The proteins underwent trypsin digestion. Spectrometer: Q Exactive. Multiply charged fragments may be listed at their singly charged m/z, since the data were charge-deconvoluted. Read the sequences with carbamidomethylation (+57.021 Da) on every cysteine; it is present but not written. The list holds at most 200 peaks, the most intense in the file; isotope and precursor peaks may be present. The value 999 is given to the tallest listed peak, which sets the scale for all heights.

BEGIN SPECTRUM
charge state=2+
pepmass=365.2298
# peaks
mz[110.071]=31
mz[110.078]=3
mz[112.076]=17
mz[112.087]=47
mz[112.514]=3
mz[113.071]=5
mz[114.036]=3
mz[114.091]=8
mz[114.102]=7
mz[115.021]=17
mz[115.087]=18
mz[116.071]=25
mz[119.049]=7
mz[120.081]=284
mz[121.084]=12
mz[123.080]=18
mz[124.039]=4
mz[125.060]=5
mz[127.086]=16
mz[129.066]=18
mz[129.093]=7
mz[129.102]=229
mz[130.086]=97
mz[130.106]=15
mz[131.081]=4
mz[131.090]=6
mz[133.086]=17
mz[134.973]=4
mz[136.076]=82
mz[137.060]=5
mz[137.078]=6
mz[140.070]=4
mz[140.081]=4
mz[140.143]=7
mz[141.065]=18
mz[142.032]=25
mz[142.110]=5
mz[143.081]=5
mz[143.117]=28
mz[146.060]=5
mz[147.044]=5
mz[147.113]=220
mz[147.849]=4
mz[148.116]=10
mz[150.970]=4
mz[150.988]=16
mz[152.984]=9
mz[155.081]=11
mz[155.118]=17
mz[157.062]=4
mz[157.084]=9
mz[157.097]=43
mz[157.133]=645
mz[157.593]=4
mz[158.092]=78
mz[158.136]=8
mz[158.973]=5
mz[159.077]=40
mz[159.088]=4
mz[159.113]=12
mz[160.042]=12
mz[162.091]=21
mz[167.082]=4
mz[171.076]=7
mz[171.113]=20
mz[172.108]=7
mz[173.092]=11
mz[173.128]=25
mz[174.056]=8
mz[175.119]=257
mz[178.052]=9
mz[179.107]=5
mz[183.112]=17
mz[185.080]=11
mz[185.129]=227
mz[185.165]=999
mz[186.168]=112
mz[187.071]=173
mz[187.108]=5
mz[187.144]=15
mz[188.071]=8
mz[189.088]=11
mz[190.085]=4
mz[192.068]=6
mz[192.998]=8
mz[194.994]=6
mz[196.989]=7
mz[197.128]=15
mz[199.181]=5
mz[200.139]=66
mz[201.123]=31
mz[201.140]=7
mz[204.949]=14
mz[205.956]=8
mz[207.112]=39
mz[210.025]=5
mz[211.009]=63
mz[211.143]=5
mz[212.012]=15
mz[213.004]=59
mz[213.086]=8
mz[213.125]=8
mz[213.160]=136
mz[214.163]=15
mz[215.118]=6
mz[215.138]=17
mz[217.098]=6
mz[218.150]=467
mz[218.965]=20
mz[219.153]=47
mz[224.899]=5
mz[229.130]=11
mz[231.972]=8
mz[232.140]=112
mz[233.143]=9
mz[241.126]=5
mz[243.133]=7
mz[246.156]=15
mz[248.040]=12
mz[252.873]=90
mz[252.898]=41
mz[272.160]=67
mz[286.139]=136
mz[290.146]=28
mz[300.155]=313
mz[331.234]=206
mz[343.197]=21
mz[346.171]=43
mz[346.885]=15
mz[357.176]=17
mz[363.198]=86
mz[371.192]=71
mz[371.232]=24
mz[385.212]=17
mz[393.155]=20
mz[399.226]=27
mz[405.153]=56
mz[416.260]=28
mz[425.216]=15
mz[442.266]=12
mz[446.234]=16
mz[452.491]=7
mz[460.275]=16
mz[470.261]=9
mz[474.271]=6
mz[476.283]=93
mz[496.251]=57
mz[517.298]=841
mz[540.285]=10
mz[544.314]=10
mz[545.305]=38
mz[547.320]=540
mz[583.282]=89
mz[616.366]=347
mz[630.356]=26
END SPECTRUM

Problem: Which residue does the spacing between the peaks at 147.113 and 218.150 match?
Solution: The two peaks differ by 71.037; this matches alanine (A), residue mass 71.037.

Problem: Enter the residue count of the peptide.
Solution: It contains 7 residues.

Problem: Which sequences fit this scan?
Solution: LVGQ(deam)IAK
Certainty: very strong, 99%

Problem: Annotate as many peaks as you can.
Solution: 129.102 (y1-H2O+), 130.086 (y1-NH3+), 130.106 (y1-H2O+ isotope), 131.090 (y1-NH3+ isotope), 147.113 (y1+), 148.116 (y1+ isotope), 157.097 (int. VG), 157.133 (int. IA-CO), 158.136 (int. IA-CO isotope), 159.077 (int. GQ(deam)-CO), 185.129 (int. IA), 185.165 (a2+), 186.168 (a2+ isotope), 187.071 (int. GQ(deam)), 200.139 (y2-H2O+), 201.123 (y2-NH3+), 201.140 (y2-H2O+ isotope), 213.160 (b2+), 214.163 (b2+ isotope), 215.138 (int. Q(deam)I-CO), 218.150 (y2+), 219.153 (y2+ isotope), 243.133 (int. Q(deam)I), 286.139 (int. VGQ(deam)), 300.155 (int. GQ(deam)I), 331.234 (y3+), 371.192 (int. GQ(deam)IA), 371.232 (a4+), 399.226 (b4+), 442.266 (y4-H2O+), 460.275 (y4+), 517.298 (y5+), 616.366 (y6+)

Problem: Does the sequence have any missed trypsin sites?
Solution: No site was missed.